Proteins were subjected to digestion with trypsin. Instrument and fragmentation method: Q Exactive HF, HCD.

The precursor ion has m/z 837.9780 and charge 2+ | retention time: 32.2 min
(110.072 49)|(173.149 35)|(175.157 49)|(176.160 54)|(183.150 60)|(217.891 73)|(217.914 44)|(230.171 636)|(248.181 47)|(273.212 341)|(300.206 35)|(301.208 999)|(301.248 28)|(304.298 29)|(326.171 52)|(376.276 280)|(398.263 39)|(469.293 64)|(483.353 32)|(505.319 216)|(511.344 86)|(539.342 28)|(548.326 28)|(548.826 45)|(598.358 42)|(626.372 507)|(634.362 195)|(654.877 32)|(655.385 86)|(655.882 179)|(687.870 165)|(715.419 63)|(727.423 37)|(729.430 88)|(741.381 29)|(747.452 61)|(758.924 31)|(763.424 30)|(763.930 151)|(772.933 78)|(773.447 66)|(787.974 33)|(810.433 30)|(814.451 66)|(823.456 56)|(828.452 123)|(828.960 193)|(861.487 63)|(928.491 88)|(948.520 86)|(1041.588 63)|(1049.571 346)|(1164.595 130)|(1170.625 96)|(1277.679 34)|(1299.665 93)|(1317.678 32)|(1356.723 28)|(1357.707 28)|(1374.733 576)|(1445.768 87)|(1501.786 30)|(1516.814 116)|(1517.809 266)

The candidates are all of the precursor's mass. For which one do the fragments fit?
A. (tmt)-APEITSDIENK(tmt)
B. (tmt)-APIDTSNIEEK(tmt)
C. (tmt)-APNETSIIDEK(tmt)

Answer: B
In terms of matched b and y ions, the counts are 8 for A, 21 for B and 9 for C.

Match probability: 0.90
Fragment ions: y1 (376.276) | y2 (505.319) | y3 (634.362) | y4 (747.452) | y5 (861.487) | y6 (948.520) | y7 (1049.571) | y8 (1164.595) | y9 (1277.679) | y10 (1374.733) | y10²⁺ (687.870) | b1 (301.208) | b2 (398.263) | b3 (511.344) | b4 (626.372) | b5 (727.423) | b6 (814.451) | b7 (928.491) | b8 (1041.588) | b9 (1170.625) | b10 (1299.665) | y4-H2O (729.430) | y10-H2O (1356.723) | y10-NH3 (1357.707) | a1 (273.212) | a3 (483.353) | precursor-H2O²⁺ (828.960) | int PID (326.171) | tag ion (230.171)